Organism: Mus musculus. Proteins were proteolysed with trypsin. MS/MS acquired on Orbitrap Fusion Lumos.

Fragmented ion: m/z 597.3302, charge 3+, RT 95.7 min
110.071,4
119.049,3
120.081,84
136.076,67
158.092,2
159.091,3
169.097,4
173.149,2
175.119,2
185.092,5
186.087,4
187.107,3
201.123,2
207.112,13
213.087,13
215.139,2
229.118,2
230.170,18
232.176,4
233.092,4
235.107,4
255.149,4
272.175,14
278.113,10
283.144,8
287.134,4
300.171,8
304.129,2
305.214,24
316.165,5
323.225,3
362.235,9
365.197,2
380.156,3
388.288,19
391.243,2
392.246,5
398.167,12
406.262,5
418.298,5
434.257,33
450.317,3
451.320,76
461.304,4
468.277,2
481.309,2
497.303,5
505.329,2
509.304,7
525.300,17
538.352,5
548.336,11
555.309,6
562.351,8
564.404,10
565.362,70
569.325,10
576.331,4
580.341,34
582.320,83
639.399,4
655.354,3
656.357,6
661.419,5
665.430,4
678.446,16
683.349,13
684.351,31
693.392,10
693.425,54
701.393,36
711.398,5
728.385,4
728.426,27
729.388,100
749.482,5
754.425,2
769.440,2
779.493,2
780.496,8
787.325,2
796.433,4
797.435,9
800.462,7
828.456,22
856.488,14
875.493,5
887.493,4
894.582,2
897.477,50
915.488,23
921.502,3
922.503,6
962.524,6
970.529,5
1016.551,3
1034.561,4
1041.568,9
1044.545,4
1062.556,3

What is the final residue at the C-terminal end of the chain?
Residue: lysine (K).

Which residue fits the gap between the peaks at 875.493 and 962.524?
The gap amounts to 87.031; the matching residue is serine (S) at residue mass 87.032.

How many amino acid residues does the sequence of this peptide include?
Its length is 10 residues.

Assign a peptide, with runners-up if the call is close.
[+304.2071]-GYGFVSFYNK[+304.2071]
Probability correct: 99%

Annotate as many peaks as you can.
b4	729.388
immonium F	120.081
b3	582.320
y1	451.320
y2	565.362
immonium Y	136.076
b6-H2O	897.477
a4	701.393
y3	728.426
whole tag	305.214
b6	915.488
b5	828.456
b2	525.300
internal SF-CO	207.112
y2-NH3	548.336
internal YN	278.113
b1	362.235
a5	800.462
y5	962.524
y4	875.493
a2	497.303
y3-NH3	711.398
internal VS-H2O	169.097
a7	1034.561
internal SF	235.107
b7-H2O	1044.545
a6	887.493
b7	1062.556
internal VS	187.107

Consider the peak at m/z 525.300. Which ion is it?
The ion at m/z 525.300 is b2, corresponding to the first 2 residues (GY), charge 1+.